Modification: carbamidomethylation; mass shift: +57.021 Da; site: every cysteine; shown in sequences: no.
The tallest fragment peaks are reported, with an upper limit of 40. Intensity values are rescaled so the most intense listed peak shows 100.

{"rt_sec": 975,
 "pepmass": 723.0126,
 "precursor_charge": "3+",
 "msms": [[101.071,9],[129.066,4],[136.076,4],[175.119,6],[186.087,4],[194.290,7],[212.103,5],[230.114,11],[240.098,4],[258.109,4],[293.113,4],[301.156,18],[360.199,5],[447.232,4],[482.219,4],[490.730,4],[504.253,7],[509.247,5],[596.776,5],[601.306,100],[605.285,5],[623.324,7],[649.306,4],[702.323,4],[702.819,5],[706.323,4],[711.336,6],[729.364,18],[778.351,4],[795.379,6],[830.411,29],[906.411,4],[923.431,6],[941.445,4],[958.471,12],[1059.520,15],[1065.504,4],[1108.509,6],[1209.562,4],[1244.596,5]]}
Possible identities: {"VSHGGAR[+0.9840]EQGQTQTQPGSGQR": 0.98}
PTMs: citrullination on R7
Chemical formula: C85H139N33O34
Intensity explained: 88%
Organism: Homo sapiens
Order not shown by the fragments: V1-A6, R7-E8, G19-Q20
Fragment assignments: 175.119 y(1); 360.199 y(3); 447.232 y(4); 504.253 y(5); 601.306 y(6); 301.156 y(6)^2+; 729.364 y(7); 830.411 y(8); 958.471 y(9); 1059.520 y(10); 1244.596 y(12); 509.247 b(6); 795.379 b(8); 923.431 b(9); 490.730 b(10)^2+; 1108.509 b(11); 1209.562 b(12); 605.285 b(12)^2+; 941.445 y(9)-NH3; 649.306 b(7)-NH3; 778.351 b(8)-NH3; 906.411 b(9)-NH3; 482.219 b(10)-NH3^2+; 596.776 b(12)-NH3^2+; 129.066 int. GA; 186.087 int. QG; 212.103 int. QT-H2O; 230.114 int. QT; 240.098 int. EQ-H2O; 258.109 int. EQ; 101.071 immonium Q

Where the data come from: Sample from Homo sapiens. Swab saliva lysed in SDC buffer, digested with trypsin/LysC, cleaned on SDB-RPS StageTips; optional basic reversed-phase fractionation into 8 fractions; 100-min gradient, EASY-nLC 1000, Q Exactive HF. Sample details: material: saliva; clinical group: healthy; fraction: 7. Fragmentation was done with HCD.